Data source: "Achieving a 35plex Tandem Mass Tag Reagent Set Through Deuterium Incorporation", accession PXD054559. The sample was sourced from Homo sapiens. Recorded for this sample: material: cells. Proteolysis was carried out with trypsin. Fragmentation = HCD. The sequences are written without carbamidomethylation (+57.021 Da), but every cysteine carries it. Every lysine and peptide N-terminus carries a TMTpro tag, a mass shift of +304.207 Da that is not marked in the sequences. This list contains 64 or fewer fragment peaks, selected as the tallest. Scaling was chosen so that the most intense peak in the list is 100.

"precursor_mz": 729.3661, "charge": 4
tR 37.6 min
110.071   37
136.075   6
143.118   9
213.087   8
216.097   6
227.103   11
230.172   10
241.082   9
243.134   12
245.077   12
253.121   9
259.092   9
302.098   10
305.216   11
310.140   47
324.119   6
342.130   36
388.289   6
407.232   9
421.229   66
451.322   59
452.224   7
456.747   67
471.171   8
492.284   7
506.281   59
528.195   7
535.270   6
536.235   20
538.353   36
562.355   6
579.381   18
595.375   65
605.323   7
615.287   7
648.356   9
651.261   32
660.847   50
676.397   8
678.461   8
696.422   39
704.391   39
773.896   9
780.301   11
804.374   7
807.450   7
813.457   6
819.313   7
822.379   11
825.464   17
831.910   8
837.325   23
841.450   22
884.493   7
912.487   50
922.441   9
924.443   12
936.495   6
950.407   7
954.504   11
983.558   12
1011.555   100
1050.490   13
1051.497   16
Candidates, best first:
  EGGGVHAVPPDPEDEGLEETGSK (confidence 90%)
Chemical formula: C112[13C]14H198N28[15N]4O46; Calculated mass: 2913.4489 Da; Matched intensity: 81%; Cleavages seen: 14 of 22; Observed mass: 2913.435 Da; Residues the ladder does not order: E1-G4, P9-D11, P12-E13, D14-G16
Labelled peaks:
  110.071 imm H
  213.087 int(PD)
  227.103 int(PE)
  241.082 int(EE-H2O)
  243.134 int(LE)
  245.077 int(ED)
  259.092 int(EE)
  302.098 int(DEG)
  305.216 whole tag
  310.140 int(PPD)
  324.119 int(DPE-H2O)
  342.130 int(DPE)
  421.229 b6++
  451.322 y1+
  456.747 b7++
  471.171 int(PEDE)
  506.281 b8++
  528.195 int(PEDEG)
  536.235 int(PPDPE)
  538.353 y2+
  595.375 y3+
  605.323 b4+
  651.261 int(PPDPED)
  660.847 b11++
  676.397 a5+
  696.422 y4+
  704.391 b5+
  773.896 b13++
  807.450 y5-H2O+
  813.457 a6+
  825.464 y5+
  841.450 b6+
  884.493 a7+
  912.487 b7+
  924.443 b16++
  936.495 y6-H2O+
  954.504 y6+
  983.558 a8+
  1011.555 b8+